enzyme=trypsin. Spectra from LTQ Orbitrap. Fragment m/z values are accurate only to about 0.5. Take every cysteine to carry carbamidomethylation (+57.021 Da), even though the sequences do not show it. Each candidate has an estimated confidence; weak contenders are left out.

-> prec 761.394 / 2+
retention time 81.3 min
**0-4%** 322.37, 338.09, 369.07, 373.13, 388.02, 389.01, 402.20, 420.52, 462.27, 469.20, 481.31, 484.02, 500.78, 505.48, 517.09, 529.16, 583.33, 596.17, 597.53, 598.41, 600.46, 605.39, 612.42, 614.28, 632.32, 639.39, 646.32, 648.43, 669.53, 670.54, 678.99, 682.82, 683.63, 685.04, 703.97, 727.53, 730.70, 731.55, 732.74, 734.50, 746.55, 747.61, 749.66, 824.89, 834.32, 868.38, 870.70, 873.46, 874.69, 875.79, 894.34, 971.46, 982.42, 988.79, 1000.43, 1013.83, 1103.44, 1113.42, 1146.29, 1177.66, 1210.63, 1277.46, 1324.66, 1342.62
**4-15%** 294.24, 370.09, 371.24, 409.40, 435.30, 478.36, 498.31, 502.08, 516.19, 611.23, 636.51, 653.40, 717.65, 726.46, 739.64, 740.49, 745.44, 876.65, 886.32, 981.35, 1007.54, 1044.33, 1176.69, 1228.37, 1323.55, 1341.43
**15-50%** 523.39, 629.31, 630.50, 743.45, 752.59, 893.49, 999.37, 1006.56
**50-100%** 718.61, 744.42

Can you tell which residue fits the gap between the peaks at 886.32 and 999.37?
It works out to 113.05, which fits leucine or isoleucine (L/I) (residue mass 113.08).

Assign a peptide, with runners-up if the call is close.
DTEGLIQEINDLR[Label:13C(6)]
Conf.: 0.99
Next best: none found

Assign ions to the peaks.
294.24 (y_2), 523.39 (y_4), 636.51 (y_5), 893.49 (y_7), 1006.56 (y_8), 1176.69 (y_10), 653.40 (y_11 2+), 516.19 (b_5), 629.31 (b_6), 886.32 (b_8), 999.37 (b_9), 1113.42 (b_10), 1341.43 (b_12), 498.31 (b_5-H2O), 611.23 (b_6-H2O), 868.38 (b_8-H2O), 1210.63 (b_11-H2O), 1323.55 (b_12-H2O), 752.59 (p-H2O 2+), 517.09 (b_5 isotope), 612.42 (b_6-H2O isotope), 894.34 (y_7 isotope), 1000.43 (b_9 isotope), 1007.54 (y_8 isotope), 1177.66 (y_10 isotope), 1342.62 (b_12 isotope)

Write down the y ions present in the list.
y2, y4, y5, y7, y8, y10 and y11.

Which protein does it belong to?
Liprin-beta-1 (Ppfibp1, Q8C8U0), residues 199 to 211.

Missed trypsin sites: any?
No site was missed.